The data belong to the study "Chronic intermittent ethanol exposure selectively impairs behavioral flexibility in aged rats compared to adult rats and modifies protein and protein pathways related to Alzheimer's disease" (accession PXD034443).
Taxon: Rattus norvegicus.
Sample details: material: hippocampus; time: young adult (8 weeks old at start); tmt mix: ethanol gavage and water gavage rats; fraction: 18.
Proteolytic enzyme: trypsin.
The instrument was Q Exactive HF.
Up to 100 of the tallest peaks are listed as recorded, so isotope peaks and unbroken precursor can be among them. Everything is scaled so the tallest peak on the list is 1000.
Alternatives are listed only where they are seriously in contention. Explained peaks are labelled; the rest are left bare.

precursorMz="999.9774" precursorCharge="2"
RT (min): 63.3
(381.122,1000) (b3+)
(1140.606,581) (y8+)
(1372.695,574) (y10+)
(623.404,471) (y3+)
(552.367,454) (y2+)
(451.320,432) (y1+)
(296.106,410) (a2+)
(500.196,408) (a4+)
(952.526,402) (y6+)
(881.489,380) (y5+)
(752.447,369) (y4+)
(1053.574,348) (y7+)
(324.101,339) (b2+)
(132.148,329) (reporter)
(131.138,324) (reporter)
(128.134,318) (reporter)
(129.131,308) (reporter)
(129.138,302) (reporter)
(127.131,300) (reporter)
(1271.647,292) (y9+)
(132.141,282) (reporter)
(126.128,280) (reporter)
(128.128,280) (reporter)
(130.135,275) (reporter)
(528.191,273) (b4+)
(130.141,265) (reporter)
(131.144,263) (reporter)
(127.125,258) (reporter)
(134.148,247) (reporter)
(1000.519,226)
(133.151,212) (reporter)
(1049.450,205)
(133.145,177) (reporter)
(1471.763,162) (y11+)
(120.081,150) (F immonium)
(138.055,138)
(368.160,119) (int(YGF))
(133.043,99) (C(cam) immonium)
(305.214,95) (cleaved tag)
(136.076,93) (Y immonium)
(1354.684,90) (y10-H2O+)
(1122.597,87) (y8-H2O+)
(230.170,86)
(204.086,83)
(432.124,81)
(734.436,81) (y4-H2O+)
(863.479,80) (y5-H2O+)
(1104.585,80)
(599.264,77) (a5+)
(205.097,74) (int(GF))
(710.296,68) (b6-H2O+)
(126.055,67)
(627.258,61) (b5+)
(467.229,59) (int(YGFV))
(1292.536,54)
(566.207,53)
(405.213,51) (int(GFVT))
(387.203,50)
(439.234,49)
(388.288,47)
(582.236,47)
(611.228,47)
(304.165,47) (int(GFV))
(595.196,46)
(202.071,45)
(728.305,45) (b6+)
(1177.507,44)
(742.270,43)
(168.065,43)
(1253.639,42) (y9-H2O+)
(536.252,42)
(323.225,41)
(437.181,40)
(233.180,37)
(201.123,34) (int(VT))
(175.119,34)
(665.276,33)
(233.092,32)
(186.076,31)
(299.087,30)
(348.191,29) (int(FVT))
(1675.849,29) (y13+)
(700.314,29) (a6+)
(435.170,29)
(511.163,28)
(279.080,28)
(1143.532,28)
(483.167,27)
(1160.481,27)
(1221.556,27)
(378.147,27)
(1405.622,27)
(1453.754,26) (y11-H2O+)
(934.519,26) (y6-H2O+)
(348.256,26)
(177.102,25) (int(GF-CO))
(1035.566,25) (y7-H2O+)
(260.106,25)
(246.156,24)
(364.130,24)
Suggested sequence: C(cam)YGFVTMSTAEEATK(tmtpro)
Confidence: 0.99
Modified residues: carbamidomethylation on C1 and a TMTpro tag on K15 | Elemental formula: C80[13C]7H136N18[15N]2O29S2 | Calculated mass: 1997.9399 Da | Mass error: +0.2 ppm | Backbone bonds with an ion: 13 of 14 | Protein match: Scaffold attachment factor B1 (Safb, O88453) | Protein positions: 470-484 | Species: Rattus norvegicus | Residues the ladder does not order: C1-Y2